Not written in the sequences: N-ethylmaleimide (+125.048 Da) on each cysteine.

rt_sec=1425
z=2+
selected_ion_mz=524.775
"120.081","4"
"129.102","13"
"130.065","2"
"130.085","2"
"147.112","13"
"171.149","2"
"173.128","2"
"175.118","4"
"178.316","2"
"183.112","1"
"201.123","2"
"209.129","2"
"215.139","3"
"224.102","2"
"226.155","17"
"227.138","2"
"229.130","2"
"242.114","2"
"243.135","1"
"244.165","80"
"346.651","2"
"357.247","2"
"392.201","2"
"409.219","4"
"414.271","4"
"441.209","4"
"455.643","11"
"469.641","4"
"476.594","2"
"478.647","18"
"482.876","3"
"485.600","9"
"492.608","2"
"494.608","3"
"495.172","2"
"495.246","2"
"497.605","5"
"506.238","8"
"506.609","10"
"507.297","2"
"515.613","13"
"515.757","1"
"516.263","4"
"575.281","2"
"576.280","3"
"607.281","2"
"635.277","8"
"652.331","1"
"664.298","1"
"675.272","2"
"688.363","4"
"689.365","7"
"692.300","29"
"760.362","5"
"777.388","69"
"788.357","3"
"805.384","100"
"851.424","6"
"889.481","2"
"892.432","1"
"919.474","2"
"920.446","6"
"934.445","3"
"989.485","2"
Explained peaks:
147.112 → y1
244.165 → y2
357.247 → y3
414.271 → y4
892.432 → y8
506.238 → b4
635.277 → b5
692.300 → b6
346.651 → b6++
805.384 → b7
129.102 → y1-H2O
130.085 → y1-NH3
226.155 → y2-H2O
227.138 → y2-NH3
675.272 → b6-NH3
788.357 → b7-NH3
607.281 → a5
777.388 → a7
516.263 → precursor-NH3++
Sequence: RYGEEGLPK, confident, 99%
Mods: none
Calculated mass: 1047.5349 Da
Intensity explained: 68%
Bonds covered: 6 of 8
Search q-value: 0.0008
Observed mass: 1047.535 Da

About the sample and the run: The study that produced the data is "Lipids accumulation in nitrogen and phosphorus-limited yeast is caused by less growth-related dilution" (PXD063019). Species listed for the study: Yarrowia lipolytica and Rhodotorula toruloides. The sample: strain: IFO0880; material: cells; method: label-free data-dependent acquisition, Orbitrap Fusion Lumos. Protein cleavage by trypsin. The experiment used HCD for fragmentation.